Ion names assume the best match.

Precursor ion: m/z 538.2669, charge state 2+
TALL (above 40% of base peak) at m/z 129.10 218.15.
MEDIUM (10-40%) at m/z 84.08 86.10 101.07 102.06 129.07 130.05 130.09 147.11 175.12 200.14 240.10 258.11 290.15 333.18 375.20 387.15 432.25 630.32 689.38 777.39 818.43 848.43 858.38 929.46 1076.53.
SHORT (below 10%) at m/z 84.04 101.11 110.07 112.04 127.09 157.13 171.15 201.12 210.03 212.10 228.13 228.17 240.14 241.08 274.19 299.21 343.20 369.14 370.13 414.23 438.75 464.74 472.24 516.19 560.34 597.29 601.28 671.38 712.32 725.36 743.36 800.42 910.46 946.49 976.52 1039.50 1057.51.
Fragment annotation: y1 147.11, y2 218.15, y3 333.18, y4 432.25, y5 560.34, y6 689.38, y7 818.43, y8 946.49, b1 130.05, b2 258.11, b3 387.15, b4 516.19, b6 743.36, b7 858.38, y1-H2O 129.10, y1-NH3 130.09, y2-H2O 200.14, y2-NH3 201.12, y4-H2O 414.23, y6-H2O 671.38, y7-H2O 800.42, y8-NH3 929.46, y8-H2O 2+ 464.74, b2-H2O 240.10, b2-NH3 241.08, b3-H2O 369.14, b3-NH3 370.13, a1 102.06, internal-KV 228.17, internal-KVD 343.20, internal-EKVD 472.24, Imm-E-H2O 84.04, Imm-K-NH3 84.08, Imm-Q 101.07, Imm-K 101.11
Ranking:
  (+42.01)-SQEEKVDAK	confident, 99%
Modifications: acetylation on the N-terminus
Elemental formula: C44H74N12O19
Monoisotopic mass: 1074.5193 Da
Intensity explained: 69%
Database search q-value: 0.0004
From protein: RNA-binding protein SGN1 (SGN1, P40561)
Species: Saccharomyces cerevisiae
Observed mass: 1074.519 Da
Residues whose order the peaks leave open: none

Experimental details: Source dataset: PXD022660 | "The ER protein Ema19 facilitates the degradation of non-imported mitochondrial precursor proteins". The study's record names Chlamydomonas reinhardtii and Saccharomyces cerevisiae. The study asks how the ER membrane protein Ema19 affects the fate of mitochondrial precursor proteins that fail to be imported in yeast. Sample details: material: cell lysate; medium: full medium with 2% glucose; extract: GFP-Trap co-immunoprecipitation, on-bead tryptic digest. The protein sample was treated with trypsin for digestion. Recorded on Q Exactive HF. The peak lists were processed by MaxQuant, which moves fragments of known charge to their 1+ m/z.